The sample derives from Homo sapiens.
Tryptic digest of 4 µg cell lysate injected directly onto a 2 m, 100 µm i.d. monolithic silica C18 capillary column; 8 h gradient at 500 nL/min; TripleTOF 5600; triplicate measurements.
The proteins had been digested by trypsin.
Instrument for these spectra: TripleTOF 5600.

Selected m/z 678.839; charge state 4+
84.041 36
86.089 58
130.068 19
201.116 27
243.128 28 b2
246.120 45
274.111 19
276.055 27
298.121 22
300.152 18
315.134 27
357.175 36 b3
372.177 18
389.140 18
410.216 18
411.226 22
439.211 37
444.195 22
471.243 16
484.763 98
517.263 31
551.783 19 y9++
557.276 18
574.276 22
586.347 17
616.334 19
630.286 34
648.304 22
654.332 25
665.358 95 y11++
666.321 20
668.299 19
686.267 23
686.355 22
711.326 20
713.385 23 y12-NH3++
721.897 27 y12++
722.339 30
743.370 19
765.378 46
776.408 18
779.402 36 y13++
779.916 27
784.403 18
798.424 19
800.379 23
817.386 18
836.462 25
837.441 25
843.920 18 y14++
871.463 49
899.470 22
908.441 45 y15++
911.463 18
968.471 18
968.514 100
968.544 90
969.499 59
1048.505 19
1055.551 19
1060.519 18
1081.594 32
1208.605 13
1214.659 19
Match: LENLNEAIEEDIVQSVLRPTNC[+57.0215]R (probable)
Modifications: carbamidomethylation on C22 | Chemical formula: C113H190N34O41S | Explained intensity: 17% | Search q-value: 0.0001 | From protein: Wings apart-like protein homolog (WAPL, Q7Z5K2) | Species: Homo sapiens